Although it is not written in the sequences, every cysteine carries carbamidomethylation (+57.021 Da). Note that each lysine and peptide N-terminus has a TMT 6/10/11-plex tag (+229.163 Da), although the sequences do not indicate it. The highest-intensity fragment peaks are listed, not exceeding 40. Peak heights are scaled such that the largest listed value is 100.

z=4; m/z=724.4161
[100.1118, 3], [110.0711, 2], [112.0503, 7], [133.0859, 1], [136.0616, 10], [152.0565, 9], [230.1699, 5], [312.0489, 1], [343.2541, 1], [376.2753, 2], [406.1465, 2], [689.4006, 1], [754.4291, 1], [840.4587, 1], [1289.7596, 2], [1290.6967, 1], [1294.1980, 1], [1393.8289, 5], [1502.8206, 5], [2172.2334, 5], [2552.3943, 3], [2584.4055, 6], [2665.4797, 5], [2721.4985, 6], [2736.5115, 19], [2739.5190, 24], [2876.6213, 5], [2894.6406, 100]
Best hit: LQSTGNKAEDIKGTECVK (confidence 0.60)
Peak assignments: y1 = 376.28 | y9^2 = 754.43 | y17 = 2552.39 | b1 = 343.25 | b10 = 1502.82 | b17^3 = 840.46 | prec = 2894.64 | tag ion = 230.17

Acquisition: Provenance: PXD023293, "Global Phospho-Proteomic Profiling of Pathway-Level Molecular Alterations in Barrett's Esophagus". The specimen is from Homo sapiens. The protease used was trypsin. Measurements were performed with Q Exactive HF-X as the instrument. Processing: isotope clusters collapsed and converted to charge 1; other peaks left as measured.